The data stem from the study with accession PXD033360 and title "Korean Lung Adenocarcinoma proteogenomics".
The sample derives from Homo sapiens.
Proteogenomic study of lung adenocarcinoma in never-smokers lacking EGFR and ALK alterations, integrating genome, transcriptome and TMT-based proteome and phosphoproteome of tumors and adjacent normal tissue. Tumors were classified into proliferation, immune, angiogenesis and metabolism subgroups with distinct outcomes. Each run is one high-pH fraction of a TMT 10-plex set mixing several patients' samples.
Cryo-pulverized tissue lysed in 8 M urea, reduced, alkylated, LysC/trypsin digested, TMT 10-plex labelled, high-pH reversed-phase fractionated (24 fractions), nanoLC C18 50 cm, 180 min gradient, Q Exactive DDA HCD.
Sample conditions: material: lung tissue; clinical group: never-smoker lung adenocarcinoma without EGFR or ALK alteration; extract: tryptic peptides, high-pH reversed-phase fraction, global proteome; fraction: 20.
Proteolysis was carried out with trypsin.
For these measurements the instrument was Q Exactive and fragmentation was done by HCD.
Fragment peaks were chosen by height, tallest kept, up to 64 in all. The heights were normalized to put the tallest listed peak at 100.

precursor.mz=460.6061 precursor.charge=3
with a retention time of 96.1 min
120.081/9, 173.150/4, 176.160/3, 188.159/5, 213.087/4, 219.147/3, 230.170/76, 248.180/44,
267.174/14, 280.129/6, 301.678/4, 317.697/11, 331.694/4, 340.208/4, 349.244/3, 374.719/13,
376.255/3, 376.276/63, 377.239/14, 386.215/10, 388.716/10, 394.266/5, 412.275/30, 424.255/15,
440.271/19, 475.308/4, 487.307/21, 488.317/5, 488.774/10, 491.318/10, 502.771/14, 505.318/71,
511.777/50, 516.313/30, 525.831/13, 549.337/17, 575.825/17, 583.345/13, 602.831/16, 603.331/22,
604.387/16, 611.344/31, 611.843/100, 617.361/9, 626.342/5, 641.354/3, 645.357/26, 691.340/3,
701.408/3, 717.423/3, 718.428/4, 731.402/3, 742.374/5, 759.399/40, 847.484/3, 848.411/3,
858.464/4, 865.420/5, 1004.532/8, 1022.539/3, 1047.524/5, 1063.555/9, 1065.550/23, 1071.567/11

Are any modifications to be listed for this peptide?
Yes, the peptide has a TMT 6/10/11-plex tag on the N-terminus and a TMT 6/10/11-plex tag on K7.

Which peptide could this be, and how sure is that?
[TMT6plex]-FRENVEK[TMT6plex]
Confidence: 99%

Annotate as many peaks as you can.
230.170 [whole tag] | 505.318 [y2] | 376.276 [y1] | 759.399 [b4-NH3] | 516.313 [b2-NH3] | 645.357 [b3-NH3] | 487.307 [y2-H2O] | 604.387 [y3] | 377.239 [b1] | 267.174 [b2(2+)] | 502.771 [b6(2+)] | 388.716 [b4(2+)] | 120.081 [imm. F] | 1004.532 [b6] | 718.428 [y4] | 858.464 [b5-NH3] | 331.694 [b3(2+)] | 701.408 [y4-NH3] | 349.244 [a1]

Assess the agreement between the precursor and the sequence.
Calc. m/z 460.6064, error -0.7 ppm.